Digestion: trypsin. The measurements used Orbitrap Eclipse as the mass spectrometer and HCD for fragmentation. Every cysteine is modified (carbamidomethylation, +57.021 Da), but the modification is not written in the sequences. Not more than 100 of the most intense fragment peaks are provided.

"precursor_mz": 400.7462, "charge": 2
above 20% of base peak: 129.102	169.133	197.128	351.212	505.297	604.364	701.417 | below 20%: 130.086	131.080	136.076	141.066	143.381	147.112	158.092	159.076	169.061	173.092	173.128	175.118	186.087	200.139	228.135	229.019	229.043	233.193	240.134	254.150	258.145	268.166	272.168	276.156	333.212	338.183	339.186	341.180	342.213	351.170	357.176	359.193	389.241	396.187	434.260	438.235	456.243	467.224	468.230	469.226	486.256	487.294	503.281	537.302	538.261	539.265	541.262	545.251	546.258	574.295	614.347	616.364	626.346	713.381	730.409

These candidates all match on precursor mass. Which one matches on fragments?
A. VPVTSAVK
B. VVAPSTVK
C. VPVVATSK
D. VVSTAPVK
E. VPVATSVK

The answer is VPVATSVK, option E.

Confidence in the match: 99%
Identified fragments: {"129.10": "y_1-H2O", "130.09": "y_1-NH3", "147.11": "y_1", "169.13": "a_2", "173.09": "internal AT", "197.13": "b_2", "268.17": "internal PVA", "333.21": "y_3", "351.21": "y_7^2+", "359.19": "internal VATS", "434.26": "y_4", "456.24": "internal PVATS", "505.30": "y_5", "537.30": "b_6-H2O", "604.36": "y_6", "701.42": "y_7"}